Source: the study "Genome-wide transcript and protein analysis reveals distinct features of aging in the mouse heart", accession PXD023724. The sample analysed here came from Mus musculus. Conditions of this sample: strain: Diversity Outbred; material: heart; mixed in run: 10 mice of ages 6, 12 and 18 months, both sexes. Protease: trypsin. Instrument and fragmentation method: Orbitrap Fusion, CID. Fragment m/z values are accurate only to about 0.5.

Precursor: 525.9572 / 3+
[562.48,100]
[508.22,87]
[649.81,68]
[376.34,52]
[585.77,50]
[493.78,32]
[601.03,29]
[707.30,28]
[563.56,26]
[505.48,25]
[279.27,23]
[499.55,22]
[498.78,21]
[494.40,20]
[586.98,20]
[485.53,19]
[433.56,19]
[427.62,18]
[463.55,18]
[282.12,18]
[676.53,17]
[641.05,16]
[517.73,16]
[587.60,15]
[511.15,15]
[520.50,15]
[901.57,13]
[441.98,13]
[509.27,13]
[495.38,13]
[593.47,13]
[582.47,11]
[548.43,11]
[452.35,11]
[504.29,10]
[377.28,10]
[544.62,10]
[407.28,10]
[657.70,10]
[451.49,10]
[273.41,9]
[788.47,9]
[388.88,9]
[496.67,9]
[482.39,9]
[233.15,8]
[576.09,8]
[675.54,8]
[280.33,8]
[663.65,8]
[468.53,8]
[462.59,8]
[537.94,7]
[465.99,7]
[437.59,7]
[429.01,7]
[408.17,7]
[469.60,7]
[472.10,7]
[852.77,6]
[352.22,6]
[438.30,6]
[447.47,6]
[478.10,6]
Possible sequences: {"YDQLMHLLWK(tmt)": "99%"}
Elemental formula: C72[13C]4H115N16[15N]O17S | Calculated monoisotopic mass: 1574.8482 Da | Error: +1.0 ppm | Intensity explained: 50% | Backbone bonds with an ion: 7 of 9 | Precursor neutral mass: 1574.850 Da
Fragment assignments:
b2	279.27
y1	376.34
y1 isotope	377.28
b3	407.28
y8+++	433.56
b7++	451.49
y5++	463.55
b8++	508.22
y2	562.48
y2 isotope	563.56
y7++	585.77
b9++	601.03
y8++	649.81
y3	675.54
y9++	707.30
b6 or y4	788.47
b7	901.57